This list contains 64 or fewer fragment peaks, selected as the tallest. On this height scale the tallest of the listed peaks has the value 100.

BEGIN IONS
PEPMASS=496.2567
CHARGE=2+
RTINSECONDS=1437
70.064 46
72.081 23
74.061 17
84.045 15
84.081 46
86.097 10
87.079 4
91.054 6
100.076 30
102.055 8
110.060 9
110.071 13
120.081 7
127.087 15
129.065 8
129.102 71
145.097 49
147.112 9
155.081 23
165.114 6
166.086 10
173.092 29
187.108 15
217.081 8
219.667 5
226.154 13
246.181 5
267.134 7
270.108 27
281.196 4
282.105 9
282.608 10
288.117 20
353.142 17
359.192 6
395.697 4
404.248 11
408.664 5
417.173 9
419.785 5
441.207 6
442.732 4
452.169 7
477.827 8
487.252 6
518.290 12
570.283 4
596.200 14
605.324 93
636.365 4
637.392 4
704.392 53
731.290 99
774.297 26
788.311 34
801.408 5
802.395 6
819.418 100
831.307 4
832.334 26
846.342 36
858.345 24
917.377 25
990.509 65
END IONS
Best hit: ATDVSNGTVK
Probability: 99%
Elemental formula: C40H70N12O17; Theoretical neutral mass: 990.4982 Da; Error: +0.7 ppm; Matched intensity: 47%; Cleavages seen: 7 of 9; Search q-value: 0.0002; Protein match: Protein strawberry notch homolog 1 (SBNO1, A3KN83); Protein positions: 183-192; Protein's organism: Homo sapiens; Measured neutral mass: 990.499 Da; Stretches of unproven order: A1-T2, G7-T8
Ions assigned:
72.08 → immonium V
74.06 → immonium T
84.08 → immonium K-NH3
129.10 → y1-H2O
145.10 → a2
147.11 → y1
155.08 → b2-H2O
173.09 → b2
246.18 → y2
270.11 → b3-H2O
288.12 → b3
404.25 → y4
487.25 → precursor-H2O^2
518.29 → y5
605.32 → y6
704.39 → y7
801.41 → y8-H2O
802.40 → y8-NH3
819.42 → y8

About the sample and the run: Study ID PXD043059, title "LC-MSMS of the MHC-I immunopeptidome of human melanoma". Sample origin: Homo sapiens. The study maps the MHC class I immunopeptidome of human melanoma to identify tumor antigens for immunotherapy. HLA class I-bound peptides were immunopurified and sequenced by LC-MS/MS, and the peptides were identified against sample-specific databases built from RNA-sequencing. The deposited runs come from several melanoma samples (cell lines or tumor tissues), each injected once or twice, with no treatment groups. Experimental condition: extract: MHC class I immunoprecipitated peptides. Protease treatment was omitted before the peptides were measured. Mass spectrometer: orbitrap.